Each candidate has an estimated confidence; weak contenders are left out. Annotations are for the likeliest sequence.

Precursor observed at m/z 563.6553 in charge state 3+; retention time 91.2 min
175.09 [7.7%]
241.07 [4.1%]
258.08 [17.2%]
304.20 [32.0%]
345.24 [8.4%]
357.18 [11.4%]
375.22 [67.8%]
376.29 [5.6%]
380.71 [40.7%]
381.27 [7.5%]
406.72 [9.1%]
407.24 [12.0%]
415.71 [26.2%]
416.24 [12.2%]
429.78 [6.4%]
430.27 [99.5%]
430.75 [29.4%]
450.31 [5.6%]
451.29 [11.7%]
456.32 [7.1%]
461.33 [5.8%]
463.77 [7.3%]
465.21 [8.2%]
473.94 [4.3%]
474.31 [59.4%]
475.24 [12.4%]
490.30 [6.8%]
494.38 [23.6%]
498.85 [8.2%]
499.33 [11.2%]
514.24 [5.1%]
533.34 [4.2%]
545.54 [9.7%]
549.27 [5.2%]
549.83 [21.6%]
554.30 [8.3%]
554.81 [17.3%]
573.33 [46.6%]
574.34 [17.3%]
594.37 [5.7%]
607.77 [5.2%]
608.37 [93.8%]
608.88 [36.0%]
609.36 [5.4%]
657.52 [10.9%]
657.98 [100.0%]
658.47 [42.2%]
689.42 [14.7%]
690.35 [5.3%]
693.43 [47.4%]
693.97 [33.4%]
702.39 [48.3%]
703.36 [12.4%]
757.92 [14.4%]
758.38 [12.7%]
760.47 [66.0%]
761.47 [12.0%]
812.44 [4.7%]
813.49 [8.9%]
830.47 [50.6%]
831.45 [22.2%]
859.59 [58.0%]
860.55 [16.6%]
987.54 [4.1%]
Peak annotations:
- y1 +R, 175.09
- y2 +E, 304.20
- y3 +A, 375.22
- y4 +V, 474.31
- y5 +V, 573.33
- y6 +E, 702.39
- y7 +Q, 830.47
- y7++, 415.71
- y8++ +V, 465.21
- b2 +(tmtpro)-GV, 461.33
- b4 +LD, 689.42
- b4++, 345.24
- b5 +A, 760.47
- b6 +V, 859.59
- b6++, 430.27
- b7 +Q, 987.54
- b7++, 494.38
- b9++ +EV, 608.37
- b10++ +V, 657.98
- b11++ +A, 693.43
- b12++ +E, 757.92
- y3-H2O, 357.18
- y7-H2O, 812.44
- y7-H2O++, 406.72
- y10-H2O++, 549.27
- y3 isotope, 376.29
- y4 isotope, 475.24
- b4 isotope, 690.35
- y6 isotope, 703.36
- b5 isotope, 761.47
- y7 isotope, 831.45
- b6 isotope, 860.55
Candidates:
1. (tmtpro)-GVLDAVQEVVAER: 99%
Mods: a TMTpro tag on the N-terminus | Chemical formula: C67[13C]7H126N18[15N]2O24 | Calculated monoisotopic mass: 1687.9429 Da | Error: +0.7 ppm | Share of listed intensity explained: 70% | Cleavages seen: 10 of 12 | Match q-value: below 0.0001 | Species: Streptomyces formicae | Measured neutral mass: 1687.944 Da | Order taken from the database: G1-V2, L3-D4

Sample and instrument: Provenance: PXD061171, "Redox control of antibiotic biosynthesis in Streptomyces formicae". Species: Streptomyces formicae. The sample: material: whole-cell biomass; medium: SFM agar; time: 5 days growth. Digestion: trypsin. Fragment spectra were generated by CID and measured on Orbitrap Eclipse. Low-resolution MS/MS; allow 0.5 m/z on fragment masses.